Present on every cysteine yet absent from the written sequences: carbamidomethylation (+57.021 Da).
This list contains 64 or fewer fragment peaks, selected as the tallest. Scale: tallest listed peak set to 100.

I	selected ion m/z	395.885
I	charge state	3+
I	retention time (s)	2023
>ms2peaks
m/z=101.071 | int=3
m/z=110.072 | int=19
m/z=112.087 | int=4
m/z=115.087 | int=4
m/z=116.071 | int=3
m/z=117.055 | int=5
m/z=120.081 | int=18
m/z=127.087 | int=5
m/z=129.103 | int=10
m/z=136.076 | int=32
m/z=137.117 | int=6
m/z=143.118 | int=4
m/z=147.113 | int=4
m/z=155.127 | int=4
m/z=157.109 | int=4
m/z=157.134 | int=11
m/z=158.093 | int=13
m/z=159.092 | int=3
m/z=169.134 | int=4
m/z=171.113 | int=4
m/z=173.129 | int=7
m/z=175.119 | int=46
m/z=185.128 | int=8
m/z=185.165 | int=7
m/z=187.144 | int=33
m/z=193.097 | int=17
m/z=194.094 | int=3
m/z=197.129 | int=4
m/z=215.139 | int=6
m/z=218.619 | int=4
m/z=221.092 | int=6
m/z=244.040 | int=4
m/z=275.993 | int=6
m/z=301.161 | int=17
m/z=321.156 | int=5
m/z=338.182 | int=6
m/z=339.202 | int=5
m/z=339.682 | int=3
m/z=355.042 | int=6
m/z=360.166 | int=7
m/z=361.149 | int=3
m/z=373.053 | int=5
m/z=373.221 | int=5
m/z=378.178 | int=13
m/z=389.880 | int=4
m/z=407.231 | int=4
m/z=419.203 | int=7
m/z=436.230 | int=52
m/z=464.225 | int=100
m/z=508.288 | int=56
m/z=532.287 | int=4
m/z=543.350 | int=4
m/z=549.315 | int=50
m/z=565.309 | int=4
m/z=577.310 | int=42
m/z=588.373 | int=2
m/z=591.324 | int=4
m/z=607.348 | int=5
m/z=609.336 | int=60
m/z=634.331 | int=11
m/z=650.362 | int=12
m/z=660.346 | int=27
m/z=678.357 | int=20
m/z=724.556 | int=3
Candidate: RSGYITIGYR, secure, 99%
PTMs: none
Calculated mass: 1184.6302 Da
Protein: BTB/POZ domain-containing protein KCTD12 (KCTD12, Q96CX2)
Observed mass: 1184.633 Da
Residues the ladder does not order: R1-G3, I7-G8
Fragment matches:
| m/z | ion |
|---|---|
| 175.119 | y1+ +R |
| 338.182 | y2+ +Y |
| 508.288 | y4+ +IG |
| 609.336 | y5+ +T |
| 301.161 | b3+ +RSG |
| 464.225 | b4+ +Y |
| 577.310 | b5+ +I |
| 678.357 | b6+ +T |
| 339.682 | b6++ |
| 157.109 | y1-H2O+ |
| 158.093 | y1-NH3+ |
| 321.156 | y2-NH3+ |
| 378.178 | y3-NH3+ |
| 591.324 | y5-H2O+ |
| 660.346 | b6-H2O+ |
| 436.230 | a4+ |
| 549.315 | a5+ |
| 650.362 | a6+ |
| 389.880 | precursor-H2O+++ |
| 143.118 | int(IG-CO) |
| 171.113 | int(IG) |
| 187.144 | int(IT-CO) |
| 193.097 | int(GY-CO) |
| 197.129 | int(IT-H2O) |
| 215.139 | int(IT) |
| 221.092 | int(GY) |
| 112.087 | R-NH3 immonium |
| 136.076 | Y immonium |

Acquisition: Source organism: Homo sapiens. Recorded for this sample: strain: HEK293; material: cells; method: SILAC labelling; fraction: 02. Proteins were cut into peptides with trypsin. Fragmentation mode: HCD.